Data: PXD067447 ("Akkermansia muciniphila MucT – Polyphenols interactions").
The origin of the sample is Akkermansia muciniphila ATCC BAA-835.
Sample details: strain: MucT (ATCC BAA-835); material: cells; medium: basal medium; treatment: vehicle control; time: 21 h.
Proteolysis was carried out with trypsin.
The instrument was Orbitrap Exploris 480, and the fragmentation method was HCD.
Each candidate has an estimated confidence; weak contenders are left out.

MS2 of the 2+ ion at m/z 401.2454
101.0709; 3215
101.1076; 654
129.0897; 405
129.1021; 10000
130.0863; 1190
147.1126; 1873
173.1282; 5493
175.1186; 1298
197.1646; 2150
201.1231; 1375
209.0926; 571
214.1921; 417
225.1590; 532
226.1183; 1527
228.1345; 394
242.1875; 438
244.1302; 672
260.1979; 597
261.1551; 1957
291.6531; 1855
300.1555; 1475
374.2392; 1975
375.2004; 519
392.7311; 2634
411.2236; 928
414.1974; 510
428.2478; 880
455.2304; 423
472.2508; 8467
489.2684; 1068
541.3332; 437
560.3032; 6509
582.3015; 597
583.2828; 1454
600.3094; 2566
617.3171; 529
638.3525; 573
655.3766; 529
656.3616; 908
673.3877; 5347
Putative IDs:
1. KIADLNK [50%]
2. KLADLNK [50%]
Observed mass: 800.476 Da
Peak annotations for the first candidate: a_1 101.1076, y_1-H2O 129.1021, y_1-NH3 130.0863, y_1 147.1126, a_2 214.1921, b_2-NH3 225.1590, b_2 242.1875, y_2-NH3 244.1302, y_2 261.1551, internal IAD 300.1555, y_3 374.2392, p-NH3^2+ 392.7311, b_4-NH3 411.2236, internal ADLN 414.1974, b_4 428.2478, y_4 489.2684, b_5 541.3332, y_5 560.3032, b_6-NH3 638.3525, b_6 655.3766, y_6-NH3 656.3616, y_6 673.3877